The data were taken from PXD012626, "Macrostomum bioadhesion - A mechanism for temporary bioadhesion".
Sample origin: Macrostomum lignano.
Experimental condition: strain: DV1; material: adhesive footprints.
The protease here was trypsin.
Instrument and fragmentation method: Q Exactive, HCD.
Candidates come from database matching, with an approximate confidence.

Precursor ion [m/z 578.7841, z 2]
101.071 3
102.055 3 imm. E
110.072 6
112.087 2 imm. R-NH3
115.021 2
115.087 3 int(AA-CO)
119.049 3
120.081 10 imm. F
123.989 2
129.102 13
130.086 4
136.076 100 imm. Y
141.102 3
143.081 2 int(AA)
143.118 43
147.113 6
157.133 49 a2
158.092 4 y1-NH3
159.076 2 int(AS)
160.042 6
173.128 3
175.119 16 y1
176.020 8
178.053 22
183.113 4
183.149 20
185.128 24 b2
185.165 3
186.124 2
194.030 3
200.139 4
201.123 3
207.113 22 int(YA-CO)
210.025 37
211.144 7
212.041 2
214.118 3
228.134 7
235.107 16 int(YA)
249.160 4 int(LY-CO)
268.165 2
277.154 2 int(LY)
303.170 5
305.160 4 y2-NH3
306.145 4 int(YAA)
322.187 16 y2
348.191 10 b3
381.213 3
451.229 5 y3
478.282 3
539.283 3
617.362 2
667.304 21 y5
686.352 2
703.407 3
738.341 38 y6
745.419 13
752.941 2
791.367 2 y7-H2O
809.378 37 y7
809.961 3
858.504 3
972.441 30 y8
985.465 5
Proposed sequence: ALYAASEEFR - near certain
Mods: none; Explained intensity: 61%; Backbone bonds with an ion: 7 of 9; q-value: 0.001; Order not shown by the fragments: A1-L2, S6-E7